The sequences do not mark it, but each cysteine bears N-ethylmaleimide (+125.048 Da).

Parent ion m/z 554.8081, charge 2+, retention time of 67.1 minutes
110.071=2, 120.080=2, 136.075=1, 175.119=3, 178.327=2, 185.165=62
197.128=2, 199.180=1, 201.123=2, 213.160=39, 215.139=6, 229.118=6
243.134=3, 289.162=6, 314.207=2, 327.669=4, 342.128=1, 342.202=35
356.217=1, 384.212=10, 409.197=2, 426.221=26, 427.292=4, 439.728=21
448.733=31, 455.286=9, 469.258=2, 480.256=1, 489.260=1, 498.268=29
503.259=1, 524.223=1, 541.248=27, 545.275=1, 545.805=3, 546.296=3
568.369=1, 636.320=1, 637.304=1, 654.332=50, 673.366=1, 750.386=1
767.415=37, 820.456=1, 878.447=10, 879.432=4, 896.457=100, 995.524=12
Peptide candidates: {"IVEIIDHNR": 0.99}
Modified residues: none
Elemental formula: C48H81N15O15
Precursor mass error: -1.8 ppm
Backbone bonds with an ion: 8 of 8
Peptide ends: one end was not made by the enzyme
Residues the ladder does not order: none
Peaks accounted for: 175.119: y(1)+, 289.162: y(2)+, 426.221: y(3)+, 541.248: y(4)+, 654.332: y(5)+, 327.669: y(5)++, 767.415: y(6)+, 384.212: y(6)++, 896.457: y(7)+, 448.733: y(7)++, 995.524: y(8)+, 498.268: y(8)++, 213.160: b(2)+, 342.202: b(3)+, 455.286: b(4)+, 568.369: b(5)+, 820.456: b(7)+, 409.197: y(3)-NH3+, 524.223: y(4)-NH3+, 636.320: y(5)-H2O+, 637.304: y(5)-NH3+, 750.386: y(6)-NH3+, 878.447: y(7)-H2O+, 879.432: y(7)-NH3+, 439.728: y(7)-H2O++, 489.260: y(8)-H2O++, 185.165: a(2)+, 314.207: a(3)+, 427.292: a(4)+, 545.805: precursor-H2O++, 546.296: precursor-NH3++, 201.123: internal VE-CO, 215.139: internal EI-CO, 229.118: internal VE, 243.134: internal EI, 356.217: internal EII, 110.071: Imm-H

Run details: The study's record names Yarrowia lipolytica and Rhodotorula toruloides. Digestion protease: trypsin. Spectra were acquired by HCD fragmentation.